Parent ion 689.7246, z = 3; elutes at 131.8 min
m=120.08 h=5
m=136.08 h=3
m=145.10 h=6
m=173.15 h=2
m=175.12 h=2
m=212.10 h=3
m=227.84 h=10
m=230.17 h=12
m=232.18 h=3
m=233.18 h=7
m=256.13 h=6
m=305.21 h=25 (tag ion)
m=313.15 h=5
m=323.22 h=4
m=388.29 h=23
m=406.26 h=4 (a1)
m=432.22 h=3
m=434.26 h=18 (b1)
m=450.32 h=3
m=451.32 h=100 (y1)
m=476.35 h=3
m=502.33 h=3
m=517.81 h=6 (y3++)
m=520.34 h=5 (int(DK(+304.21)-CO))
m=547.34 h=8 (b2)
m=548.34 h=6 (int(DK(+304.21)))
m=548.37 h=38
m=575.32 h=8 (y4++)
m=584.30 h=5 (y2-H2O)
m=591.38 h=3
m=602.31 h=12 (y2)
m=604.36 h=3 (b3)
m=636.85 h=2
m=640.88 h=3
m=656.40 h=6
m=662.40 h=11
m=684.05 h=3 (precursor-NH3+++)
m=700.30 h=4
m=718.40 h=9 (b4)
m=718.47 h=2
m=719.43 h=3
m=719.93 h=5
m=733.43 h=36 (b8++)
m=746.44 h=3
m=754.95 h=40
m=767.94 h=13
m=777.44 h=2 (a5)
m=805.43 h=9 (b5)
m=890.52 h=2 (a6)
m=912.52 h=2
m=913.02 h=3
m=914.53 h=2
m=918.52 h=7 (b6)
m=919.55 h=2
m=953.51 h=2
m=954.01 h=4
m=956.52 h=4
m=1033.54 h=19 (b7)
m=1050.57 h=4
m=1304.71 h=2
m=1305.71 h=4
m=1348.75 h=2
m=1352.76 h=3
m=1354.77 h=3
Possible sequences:
- (+304.21)-ELGNSLDK(+304.21)C(+47.98)K(+304.21) (probable, 90%)
Calculated mass: 2066.1499 Da
Mass error: +1.0 ppm
Intensity explained: 51%
Bond coverage: 9 of 9
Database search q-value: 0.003

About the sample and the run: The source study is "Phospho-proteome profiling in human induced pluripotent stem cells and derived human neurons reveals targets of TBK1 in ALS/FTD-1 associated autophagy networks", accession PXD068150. Biological source: Homo sapiens. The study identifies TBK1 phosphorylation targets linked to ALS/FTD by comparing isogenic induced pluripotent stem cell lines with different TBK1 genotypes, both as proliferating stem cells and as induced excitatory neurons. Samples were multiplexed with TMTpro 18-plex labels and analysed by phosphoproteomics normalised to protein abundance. Experimental condition: method: TMTpro 18-plex, Orbitrap HCD MS2. Peptides were produced with trypsin as the protease. Precursor fragmentation: HCD.